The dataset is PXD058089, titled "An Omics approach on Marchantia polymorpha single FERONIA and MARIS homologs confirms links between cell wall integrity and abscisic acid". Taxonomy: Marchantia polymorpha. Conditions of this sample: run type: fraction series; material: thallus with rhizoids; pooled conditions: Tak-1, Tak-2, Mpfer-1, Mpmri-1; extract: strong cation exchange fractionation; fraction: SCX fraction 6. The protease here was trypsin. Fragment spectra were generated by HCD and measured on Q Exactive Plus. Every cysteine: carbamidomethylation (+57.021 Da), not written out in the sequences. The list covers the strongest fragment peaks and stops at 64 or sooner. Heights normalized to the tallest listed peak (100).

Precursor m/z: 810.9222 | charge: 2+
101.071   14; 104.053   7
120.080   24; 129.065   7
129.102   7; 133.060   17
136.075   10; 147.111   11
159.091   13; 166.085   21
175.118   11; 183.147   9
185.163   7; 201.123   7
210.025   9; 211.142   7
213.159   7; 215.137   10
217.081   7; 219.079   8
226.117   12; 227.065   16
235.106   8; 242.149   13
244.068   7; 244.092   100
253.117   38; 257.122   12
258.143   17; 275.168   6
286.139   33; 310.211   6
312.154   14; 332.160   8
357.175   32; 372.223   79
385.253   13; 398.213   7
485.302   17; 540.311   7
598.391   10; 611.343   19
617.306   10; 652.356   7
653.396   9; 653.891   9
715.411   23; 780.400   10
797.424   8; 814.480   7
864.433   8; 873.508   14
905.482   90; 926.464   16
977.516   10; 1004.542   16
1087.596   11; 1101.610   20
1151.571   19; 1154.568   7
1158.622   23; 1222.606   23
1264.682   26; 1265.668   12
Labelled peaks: 101.071 is Q immonium | 120.080 is F immonium | 159.091 is W immonium | 166.085 is y1 | 185.163 is a2 | 213.159 is b2 | 235.106 is y2-H2O | 253.117 is y2 | 540.311 is b5 | 611.343 is b6 | 780.400 is b7-NH3 | 797.424 is b7 | 926.464 is b8 | 1154.568 is b10
Peptide: VLQQAAWELDTLSF - good, 90%
Modified residues: none; Calculated mass: 1619.8195 Da; Mass error: +6.4 ppm; Measured neutral mass: 1619.830 Da